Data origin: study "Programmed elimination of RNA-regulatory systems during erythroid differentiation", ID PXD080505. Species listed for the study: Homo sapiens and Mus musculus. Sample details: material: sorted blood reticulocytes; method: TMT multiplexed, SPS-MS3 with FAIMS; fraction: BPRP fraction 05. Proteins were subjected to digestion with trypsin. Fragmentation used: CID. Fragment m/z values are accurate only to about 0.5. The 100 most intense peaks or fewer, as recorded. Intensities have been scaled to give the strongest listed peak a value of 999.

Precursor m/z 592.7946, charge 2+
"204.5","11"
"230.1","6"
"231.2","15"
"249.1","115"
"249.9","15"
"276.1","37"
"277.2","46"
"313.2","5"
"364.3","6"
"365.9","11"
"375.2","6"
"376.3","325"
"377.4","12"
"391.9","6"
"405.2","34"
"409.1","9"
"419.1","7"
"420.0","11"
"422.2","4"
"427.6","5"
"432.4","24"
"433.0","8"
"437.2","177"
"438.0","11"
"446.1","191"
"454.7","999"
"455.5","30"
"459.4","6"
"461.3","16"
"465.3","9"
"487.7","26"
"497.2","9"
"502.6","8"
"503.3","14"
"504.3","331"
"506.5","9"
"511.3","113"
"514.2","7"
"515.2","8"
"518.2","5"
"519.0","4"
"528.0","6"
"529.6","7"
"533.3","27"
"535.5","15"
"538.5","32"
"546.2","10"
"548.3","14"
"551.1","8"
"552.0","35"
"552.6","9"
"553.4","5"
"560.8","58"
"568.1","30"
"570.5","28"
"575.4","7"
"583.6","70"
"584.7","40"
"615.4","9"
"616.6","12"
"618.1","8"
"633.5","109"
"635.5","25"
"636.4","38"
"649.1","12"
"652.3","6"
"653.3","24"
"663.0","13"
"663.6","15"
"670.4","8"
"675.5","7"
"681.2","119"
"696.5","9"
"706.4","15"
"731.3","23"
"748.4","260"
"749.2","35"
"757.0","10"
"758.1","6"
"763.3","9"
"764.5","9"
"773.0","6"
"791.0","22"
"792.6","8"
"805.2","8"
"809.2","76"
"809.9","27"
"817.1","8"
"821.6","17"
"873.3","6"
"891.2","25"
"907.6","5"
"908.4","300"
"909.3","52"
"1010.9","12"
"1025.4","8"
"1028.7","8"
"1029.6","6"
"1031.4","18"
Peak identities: y1 at 376.3, y2 at 504.3, y3 at 633.5, y4 at 748.4, y5 at 908.4, y5^2 at 454.7, y6^2 at 511.3, b2 at 277.2, b3 at 437.2, b5 at 681.2, b6 at 809.2, y4-NH3 at 731.3, a2 at 249.1, a5 at 653.3, y1 13C at 377.4, y4 13C at 749.2, y5 13C at 909.3
Leading candidate: YLC[+57.0215]DEQK[+229.1629] (almost certain)
Elemental formula: C48[13C]4H82N11[15N]O17S
Theoretical neutral mass: 1183.5746 Da
Share of listed intensity explained: 69%
Precursor neutral mass: 1183.575 Da
Residues the ladder does not order: none